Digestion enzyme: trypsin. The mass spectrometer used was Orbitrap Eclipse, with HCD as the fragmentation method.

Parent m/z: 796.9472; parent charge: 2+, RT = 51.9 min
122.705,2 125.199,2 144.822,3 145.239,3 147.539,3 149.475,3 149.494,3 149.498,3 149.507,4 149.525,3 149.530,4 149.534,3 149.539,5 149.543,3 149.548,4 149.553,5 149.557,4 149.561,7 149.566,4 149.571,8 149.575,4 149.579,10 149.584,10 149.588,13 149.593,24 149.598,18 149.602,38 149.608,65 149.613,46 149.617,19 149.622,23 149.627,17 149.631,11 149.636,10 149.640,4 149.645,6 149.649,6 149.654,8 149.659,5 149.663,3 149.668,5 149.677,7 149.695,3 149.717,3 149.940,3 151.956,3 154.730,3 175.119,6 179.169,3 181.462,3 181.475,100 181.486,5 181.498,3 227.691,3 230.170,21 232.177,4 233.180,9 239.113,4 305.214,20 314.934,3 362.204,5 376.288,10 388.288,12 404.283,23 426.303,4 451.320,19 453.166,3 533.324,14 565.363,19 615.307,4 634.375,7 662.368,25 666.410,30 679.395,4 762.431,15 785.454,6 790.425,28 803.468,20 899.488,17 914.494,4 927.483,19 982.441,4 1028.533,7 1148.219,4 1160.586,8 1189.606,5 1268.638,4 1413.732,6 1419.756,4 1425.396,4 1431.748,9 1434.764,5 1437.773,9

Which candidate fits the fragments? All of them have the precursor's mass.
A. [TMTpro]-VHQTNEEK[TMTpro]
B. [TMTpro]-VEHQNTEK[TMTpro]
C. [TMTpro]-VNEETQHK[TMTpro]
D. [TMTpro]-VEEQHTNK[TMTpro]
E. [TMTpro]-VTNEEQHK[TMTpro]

Answer: D
Count the b and y ions that match: 3 for A, 4 for B, 3 for C, 11 for D and 3 for E.

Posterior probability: 0.99
Annotation: 666.410 (y3), 790.425 (b4), 662.368 (b3), 404.283 (b1), 305.214 (cleaved tag), 803.468 (y4), 451.320 (y1), 565.363 (y2), 927.483 (b5), 899.488 (a5), 762.431 (a4), 533.324 (b2), 376.288 (a1), 634.375 (a3), 1028.533 (b6), 785.454 (y4-18), 1189.606 (y7), 914.494 (y5-17)